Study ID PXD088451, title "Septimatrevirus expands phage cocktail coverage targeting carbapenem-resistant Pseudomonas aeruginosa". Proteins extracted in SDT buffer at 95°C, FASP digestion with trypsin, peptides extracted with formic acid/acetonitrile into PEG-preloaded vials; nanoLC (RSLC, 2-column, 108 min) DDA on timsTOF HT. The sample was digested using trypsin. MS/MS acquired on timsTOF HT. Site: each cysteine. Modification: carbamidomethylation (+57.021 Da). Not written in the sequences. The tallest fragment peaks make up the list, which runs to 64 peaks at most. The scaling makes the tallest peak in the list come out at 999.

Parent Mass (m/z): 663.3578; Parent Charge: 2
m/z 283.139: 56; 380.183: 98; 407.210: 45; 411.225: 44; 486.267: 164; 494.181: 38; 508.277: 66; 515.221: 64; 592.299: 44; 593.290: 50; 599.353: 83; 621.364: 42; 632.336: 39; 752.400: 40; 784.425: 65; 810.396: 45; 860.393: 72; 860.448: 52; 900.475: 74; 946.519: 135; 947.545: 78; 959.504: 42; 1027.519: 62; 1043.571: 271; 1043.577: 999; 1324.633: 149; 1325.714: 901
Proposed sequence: GPQPPDILKPTY (highly likely)
Mods: none
Elemental formula: C62H96N14O18
Intensity explained: 60%
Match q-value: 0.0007
From protein: Uncharacterized protein (A0A6M4B9T0)
Residues: 261-272
Residues the ladder does not order: G1-Q3, P4-I7, T11-Y12
What each peak is:
y3: 380.183
y4: 508.277
y5: 621.364
b3: 283.139
b9: 946.519
b10: 1043.577
p: 1325.714